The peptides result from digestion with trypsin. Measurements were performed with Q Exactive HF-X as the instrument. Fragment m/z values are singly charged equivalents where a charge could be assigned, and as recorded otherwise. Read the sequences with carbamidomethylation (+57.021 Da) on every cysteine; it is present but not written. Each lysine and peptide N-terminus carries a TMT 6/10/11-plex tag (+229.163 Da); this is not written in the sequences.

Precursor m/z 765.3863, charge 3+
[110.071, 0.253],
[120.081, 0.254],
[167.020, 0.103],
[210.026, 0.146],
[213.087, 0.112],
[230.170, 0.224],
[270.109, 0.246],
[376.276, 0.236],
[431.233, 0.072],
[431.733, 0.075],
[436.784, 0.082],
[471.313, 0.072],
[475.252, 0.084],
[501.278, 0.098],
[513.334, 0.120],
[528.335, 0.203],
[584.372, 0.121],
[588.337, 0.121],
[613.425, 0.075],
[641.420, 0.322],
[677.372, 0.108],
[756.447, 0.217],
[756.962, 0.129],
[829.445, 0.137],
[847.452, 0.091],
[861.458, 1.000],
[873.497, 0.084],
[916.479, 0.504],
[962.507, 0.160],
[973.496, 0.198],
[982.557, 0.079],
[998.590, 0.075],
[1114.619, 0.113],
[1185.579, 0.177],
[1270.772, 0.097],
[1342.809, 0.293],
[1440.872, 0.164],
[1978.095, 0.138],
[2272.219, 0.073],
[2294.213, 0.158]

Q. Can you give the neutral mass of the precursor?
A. 2293.137 Da, calculated as (m/z − 1.00728) × 3.

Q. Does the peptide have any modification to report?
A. Reportable modification: yes; deamidation on N5.

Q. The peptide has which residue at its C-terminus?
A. R, arginine.

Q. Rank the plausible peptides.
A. LQGIN(+0.98)CGPDFTPSFANLGR (prob. 0.99)

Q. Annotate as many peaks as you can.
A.
861.458,y8
916.479,b6
641.420,b4
120.081,imm(F)
270.109,int GPD
230.170,intact tag
756.447,b5
528.335,b3
973.496,b7
1185.579,b9
962.507,y9
213.087,int PD
677.372,y6
431.733,y8²⁺ isotope
613.425,a4
431.233,y8²⁺
471.313,b2